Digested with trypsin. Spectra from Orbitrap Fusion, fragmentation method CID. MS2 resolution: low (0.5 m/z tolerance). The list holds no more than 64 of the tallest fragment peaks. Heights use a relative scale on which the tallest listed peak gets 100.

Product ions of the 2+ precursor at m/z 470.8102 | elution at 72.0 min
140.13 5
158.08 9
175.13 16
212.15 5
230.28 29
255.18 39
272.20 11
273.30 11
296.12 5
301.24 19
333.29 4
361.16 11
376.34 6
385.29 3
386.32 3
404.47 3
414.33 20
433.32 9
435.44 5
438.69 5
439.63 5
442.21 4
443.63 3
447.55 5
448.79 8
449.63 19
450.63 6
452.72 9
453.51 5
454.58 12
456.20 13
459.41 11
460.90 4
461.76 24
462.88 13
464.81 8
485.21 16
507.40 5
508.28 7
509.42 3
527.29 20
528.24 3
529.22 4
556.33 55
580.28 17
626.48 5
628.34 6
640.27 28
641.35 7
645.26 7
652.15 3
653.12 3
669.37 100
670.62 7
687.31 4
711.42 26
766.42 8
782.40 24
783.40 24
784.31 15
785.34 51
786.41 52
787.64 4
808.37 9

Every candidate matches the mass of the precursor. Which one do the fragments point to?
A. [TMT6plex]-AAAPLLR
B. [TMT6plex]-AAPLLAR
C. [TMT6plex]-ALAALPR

[TMT6plex]-ALAALPR, option C. b and y ions matched: 6 for A, 4 for B and 12 for C.

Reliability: near certain
Peaks accounted for:
| m/z | ion |
|---|---|
| 158.08 | y1-NH3 |
| 175.13 | y1 |
| 272.20 | y2 |
| 273.30 | a1 |
| 301.24 | b1 |
| 385.29 | y3 |
| 414.33 | b2 |
| 456.20 | y4 |
| 461.76 | parent-H2O(2+) |
| 485.21 | b3 |
| 527.29 | y5 |
| 528.24 | y5 iso1 |
| 556.33 | b4 |
| 640.27 | y6 |
| 641.35 | y6 iso1 |
| 669.37 | b5 |
| 766.42 | b6 |